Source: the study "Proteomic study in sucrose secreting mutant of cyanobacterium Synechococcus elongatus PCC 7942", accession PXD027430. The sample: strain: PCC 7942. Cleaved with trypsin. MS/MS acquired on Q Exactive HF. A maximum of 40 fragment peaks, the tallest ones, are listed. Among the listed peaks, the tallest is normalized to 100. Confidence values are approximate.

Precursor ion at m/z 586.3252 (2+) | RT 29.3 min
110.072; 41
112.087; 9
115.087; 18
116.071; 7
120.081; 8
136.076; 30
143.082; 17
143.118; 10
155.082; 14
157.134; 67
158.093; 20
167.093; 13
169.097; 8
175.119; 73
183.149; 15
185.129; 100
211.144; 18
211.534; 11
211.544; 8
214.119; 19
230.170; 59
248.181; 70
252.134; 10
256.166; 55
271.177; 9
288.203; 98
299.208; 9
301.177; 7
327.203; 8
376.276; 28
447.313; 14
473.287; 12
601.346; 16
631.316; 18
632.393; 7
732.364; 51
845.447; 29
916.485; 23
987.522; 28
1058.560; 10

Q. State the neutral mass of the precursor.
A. In daltons, 1170.636, from (m/z − 1.00728) × 2.

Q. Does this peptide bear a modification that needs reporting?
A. None to report.

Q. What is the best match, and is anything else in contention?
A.
1. LAAALTNNDLR [99%]

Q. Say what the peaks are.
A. 175.119 = y1, 288.203 = y2, 631.316 = y5, 732.364 = y6, 845.447 = y7, 916.485 = y8, 987.522 = y9, 1058.560 = y10, 185.129 = b2, 256.166 = b3, 327.203 = b4, 158.093 = y1-17, 271.177 = y2-17, 157.134 = a2, 299.208 = a4, 115.087 = int. AA-28, 143.082 = int. AA, 214.119 = int. AAA, 112.087 = R-17 immonium

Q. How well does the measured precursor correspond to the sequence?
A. Calc. m/z 586.3251, error +0.1 ppm.

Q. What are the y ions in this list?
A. y1, y2, y5, y6, y7, y8, y9 and y10.

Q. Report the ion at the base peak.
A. m/z 185.129 = b2; the first 2 residues (LA), charge 1+.